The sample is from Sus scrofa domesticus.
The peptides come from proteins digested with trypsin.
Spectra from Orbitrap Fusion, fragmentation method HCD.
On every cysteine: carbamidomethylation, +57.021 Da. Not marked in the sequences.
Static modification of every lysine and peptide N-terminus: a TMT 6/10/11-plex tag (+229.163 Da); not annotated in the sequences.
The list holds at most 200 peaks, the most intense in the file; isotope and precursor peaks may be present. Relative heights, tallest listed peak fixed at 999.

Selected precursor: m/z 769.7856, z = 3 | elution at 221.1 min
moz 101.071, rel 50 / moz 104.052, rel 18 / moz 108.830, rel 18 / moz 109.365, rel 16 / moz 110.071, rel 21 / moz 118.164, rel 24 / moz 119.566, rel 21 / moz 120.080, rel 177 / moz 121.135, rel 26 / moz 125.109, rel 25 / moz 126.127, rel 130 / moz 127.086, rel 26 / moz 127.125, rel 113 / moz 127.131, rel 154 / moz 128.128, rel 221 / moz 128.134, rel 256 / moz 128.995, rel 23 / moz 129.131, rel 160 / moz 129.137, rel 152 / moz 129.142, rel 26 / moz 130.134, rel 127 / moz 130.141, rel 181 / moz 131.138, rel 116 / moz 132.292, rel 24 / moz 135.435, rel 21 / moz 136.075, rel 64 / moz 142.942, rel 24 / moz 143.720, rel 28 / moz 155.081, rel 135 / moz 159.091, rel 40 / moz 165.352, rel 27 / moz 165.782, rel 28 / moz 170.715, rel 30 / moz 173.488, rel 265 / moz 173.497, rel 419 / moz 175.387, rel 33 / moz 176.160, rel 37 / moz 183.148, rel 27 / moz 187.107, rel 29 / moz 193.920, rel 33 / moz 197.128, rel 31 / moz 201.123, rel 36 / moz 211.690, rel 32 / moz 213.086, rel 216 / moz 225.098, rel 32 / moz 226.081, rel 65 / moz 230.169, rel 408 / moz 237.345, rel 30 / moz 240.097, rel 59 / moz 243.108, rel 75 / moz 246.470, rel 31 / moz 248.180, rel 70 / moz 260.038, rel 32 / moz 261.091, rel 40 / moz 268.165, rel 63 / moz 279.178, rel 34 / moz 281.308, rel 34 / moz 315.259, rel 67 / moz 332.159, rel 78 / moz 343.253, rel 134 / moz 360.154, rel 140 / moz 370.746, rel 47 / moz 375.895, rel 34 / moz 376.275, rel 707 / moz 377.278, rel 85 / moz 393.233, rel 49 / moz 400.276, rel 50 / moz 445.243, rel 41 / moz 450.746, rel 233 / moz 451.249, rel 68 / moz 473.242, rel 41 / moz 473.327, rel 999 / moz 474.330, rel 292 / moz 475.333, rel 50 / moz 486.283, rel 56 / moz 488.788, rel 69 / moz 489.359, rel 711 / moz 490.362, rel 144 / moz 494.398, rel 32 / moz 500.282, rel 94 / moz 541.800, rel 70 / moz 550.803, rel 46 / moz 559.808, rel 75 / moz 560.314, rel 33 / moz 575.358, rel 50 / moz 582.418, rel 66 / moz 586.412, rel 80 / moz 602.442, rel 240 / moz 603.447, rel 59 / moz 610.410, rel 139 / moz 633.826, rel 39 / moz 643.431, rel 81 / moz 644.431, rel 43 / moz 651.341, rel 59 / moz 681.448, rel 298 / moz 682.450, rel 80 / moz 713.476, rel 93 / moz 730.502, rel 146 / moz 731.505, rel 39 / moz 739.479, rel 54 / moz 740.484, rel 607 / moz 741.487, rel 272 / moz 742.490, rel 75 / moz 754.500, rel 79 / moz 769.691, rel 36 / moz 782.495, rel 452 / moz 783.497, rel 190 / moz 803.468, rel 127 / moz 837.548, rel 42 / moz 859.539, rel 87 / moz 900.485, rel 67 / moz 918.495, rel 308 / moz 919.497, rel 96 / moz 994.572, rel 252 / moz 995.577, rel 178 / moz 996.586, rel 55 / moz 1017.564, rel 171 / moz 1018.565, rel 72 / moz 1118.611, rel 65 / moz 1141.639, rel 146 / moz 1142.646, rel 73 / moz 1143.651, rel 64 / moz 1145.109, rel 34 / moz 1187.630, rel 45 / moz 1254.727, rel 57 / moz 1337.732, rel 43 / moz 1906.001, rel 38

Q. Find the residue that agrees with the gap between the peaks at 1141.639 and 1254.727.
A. Difference 113.088, in line with leucine or isoleucine (L/I) (residue mass 113.084).

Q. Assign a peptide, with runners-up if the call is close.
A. IGPIATPDFIQNAPGLPK (very high)

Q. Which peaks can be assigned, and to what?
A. 473.33: y2 | 376.28: y1 | 740.48: y5 | 782.50: b6 | 230.17: intact tag | 681.45: b5 | 474.33: y2 iso1 | 741.49: y5 iso1 | 128.13: reporter ion | 994.57: b8 | 128.13: reporter ion | 213.09: int. PD | 783.50: b6 iso1 | 130.14: reporter ion | 995.58: b8 iso1 | 120.08: F immonium | 129.13: reporter ion | 127.13: reporter ion | 129.14: reporter ion | 1141.64: b9 | 360.15: int. PDF | 610.41: b4 | 155.08: int. GP | 343.25: b1 | 126.13: reporter ion | 130.13: reporter ion | 131.14: reporter ion | 127.13: reporter ion | 377.28: y1 iso1 | 643.43: y4 | 586.41: y3 | 682.45: b5 iso1 | 754.50: a6 | 742.49: y5 iso2 | 243.11: int. QN | 1142.65: b9 iso1 | 315.26: a1 | 582.42: a4 | 1143.65: b9 iso2 | 268.17: int. GPI | 1254.73: b10 | 996.59: b8 iso2 | 101.07: Q immonium | 475.33: y2 iso2 | 400.28: b2 | 370.75: y5++ | 644.43: y4 iso1 | 127.09: int. GP-CO | 129.14: reporter ion

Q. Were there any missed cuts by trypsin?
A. Zero.

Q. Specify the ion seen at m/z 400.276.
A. Peak at m/z 400.276, assigned b2: the first 2 residues (IG), charge 1+.